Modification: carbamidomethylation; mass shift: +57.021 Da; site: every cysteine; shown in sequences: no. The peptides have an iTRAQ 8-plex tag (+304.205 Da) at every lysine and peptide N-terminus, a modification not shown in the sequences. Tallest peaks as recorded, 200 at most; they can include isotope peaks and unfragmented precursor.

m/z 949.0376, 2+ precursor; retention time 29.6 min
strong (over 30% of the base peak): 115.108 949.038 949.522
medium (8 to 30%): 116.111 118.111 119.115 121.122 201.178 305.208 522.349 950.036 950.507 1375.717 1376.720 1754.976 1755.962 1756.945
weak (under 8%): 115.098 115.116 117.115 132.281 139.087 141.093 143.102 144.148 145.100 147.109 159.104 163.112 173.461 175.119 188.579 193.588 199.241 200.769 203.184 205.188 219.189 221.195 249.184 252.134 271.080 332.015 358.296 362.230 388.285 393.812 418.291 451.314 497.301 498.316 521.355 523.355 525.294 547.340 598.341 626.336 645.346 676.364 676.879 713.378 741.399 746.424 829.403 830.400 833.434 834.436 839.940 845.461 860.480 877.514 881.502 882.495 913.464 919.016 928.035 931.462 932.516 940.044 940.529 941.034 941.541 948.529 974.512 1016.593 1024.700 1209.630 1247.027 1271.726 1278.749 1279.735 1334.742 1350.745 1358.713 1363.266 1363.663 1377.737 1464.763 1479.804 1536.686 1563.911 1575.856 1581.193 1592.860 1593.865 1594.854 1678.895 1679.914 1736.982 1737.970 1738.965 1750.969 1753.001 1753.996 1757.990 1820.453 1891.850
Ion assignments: y1 +K 451.31; y2 +A 522.35; y5 +PFD 881.50; y9 1350.75; y10 +E 1479.80; b1 +I 418.29; b2 +E 547.34; b4 +AQ 746.42; b5 +N 860.48; b6 +R 1016.59; b9 +PFD 1375.72; b9-NH3 1358.71; precursor-H2O++ 940.04; precursor-NH3++ 940.53; precursor++ 949.04; tag reporter 115.11; tag reporter 115.12; tag reporter 116.11; tag reporter 117.12; tag reporter 118.11; tag reporter 119.12; tag reporter 121.12; y2 isotope 523.36; precursor-NH3++ isotope 941.03; precursor-NH3++ 2nd isotope 941.54; b9 isotope 1376.72
Plausible peptides:
  IEAQNRPFDAK (99%)
Molecular formula: C70[13C]14H137N23[15N]2O24; Theoretical neutral mass: 1896.0679 Da; Intensity explained: 47%; Backbone bonds with an ion: 7 of 10; Neutral mass: 1896.061 Da

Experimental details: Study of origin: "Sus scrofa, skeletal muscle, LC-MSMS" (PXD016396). The analysed material came from Sus scrofa domesticus. Sample conditions: run type: fraction series; strain: Duroc x Landrace x Large White crossbred; material: longissimus dorsi skeletal muscle; multiplexed diets: control (1.31% lysine), lysine deficiency (0.83% lysine), lysine rescue, pooled reference; fraction: 12. Proteolytic enzyme: trypsin. Instrument used: Orbitrap Fusion. Fragmentation used: HCD.